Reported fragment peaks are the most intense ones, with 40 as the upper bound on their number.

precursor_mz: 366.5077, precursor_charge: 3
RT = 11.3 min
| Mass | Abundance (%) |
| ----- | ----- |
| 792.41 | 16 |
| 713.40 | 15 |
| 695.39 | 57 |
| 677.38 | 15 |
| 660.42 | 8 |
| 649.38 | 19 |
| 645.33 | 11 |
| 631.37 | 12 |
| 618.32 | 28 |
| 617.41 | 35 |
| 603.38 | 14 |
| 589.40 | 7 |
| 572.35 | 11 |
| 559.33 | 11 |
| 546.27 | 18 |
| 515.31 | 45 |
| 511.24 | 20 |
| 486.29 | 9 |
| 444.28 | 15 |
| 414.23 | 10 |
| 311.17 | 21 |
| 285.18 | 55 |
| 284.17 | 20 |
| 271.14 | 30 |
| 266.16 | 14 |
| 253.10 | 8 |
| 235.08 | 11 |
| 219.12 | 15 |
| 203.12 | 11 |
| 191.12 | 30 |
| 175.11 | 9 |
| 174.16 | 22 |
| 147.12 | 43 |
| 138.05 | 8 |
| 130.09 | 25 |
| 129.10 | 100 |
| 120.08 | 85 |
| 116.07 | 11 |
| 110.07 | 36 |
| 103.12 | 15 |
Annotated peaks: y2 (284.17); y4 (546.27); y5 (645.33); y6 (792.41); y1-NH3 (130.09); y2-H2O (266.16); imm H (110.07); imm F (120.08)
Candidate peptides:
1. SSMFVFDHK: 90%
Theoretical neutral mass: 1096.5012 Da
Error: +0.1 ppm
Explained intensity: 24%
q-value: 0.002
Precursor neutral mass: 1096.501 Da

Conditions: Protein cleavage by trypsin.